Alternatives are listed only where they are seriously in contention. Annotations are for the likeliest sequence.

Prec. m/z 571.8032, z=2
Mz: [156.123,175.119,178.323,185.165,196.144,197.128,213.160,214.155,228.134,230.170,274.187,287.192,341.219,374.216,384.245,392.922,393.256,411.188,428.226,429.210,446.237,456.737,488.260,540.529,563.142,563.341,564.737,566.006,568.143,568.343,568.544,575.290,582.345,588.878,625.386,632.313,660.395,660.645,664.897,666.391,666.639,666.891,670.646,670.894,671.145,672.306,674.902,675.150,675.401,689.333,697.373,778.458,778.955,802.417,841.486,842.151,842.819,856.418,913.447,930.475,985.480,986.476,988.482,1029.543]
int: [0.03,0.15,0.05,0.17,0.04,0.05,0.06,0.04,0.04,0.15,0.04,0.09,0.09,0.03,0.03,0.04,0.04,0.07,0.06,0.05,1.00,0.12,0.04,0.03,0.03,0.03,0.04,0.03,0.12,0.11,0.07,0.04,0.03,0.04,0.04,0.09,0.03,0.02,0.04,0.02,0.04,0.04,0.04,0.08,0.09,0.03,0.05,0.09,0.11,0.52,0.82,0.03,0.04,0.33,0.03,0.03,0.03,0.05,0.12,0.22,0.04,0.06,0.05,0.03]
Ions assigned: [(175.119, "y1"), (230.170, "tag ion"), (287.192, "b1"), (384.245, "b2"), (411.188, "internal PPTD"), (428.226, "y4-H2O"), (429.210, "y4-NH3"), (446.237, "y4"), (582.345, "b4"), (697.373, "b5"), (856.418, "y8")]
Sequence: (+229.16)-GPPTDPSSR
How sure: almost certain, 98%
Competing matches: none in contention
Modifications: a TMT 6/10/11-plex tag on the N-terminus; Bond coverage: 5 of 8; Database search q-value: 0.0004; Precursor neutral mass: 1141.592 Da; Stretches of unproven order: P3-T4, P6-S8

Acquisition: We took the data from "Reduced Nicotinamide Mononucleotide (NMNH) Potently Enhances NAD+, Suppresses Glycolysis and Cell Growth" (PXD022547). Source organism: Homo sapiens. Recorded for this sample: material: cultured cells. Protease used: trypsin. MS/MS on Orbitrap Fusion Lumos, fragmentation by HCD.